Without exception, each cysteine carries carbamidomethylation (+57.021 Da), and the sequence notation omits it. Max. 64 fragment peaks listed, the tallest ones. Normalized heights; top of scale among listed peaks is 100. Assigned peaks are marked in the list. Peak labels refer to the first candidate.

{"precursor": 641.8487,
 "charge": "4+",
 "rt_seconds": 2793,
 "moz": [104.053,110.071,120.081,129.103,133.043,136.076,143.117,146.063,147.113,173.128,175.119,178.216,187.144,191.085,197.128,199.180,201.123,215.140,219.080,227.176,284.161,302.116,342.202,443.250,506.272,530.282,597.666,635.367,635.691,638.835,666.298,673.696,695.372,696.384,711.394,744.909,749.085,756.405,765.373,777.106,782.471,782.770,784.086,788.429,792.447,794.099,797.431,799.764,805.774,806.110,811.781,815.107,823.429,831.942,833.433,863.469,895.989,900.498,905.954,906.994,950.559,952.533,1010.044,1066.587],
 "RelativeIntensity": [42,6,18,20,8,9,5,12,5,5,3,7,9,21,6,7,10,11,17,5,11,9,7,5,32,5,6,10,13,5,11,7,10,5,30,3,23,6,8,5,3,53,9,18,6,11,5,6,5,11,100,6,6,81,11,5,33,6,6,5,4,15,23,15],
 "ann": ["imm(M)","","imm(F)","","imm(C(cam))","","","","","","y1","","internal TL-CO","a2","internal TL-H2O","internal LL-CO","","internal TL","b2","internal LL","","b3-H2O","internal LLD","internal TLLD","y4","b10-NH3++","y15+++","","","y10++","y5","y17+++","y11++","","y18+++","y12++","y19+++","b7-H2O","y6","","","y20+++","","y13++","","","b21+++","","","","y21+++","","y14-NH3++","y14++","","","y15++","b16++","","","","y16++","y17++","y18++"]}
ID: MSTLLDIKSSVLRQVQVCPSFR
P(correct): 99%
Modifications: only the fixed ones
Calculated mass: 2563.3614 Da
Explained intensity: 76%
Observed mass: 2563.366 Da

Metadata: Experimental condition: run type: standard; material: synthetic tryptic peptide pool. Run on Orbitrap Fusion ETD, fragmented with HCD. Material: synthetic peptides.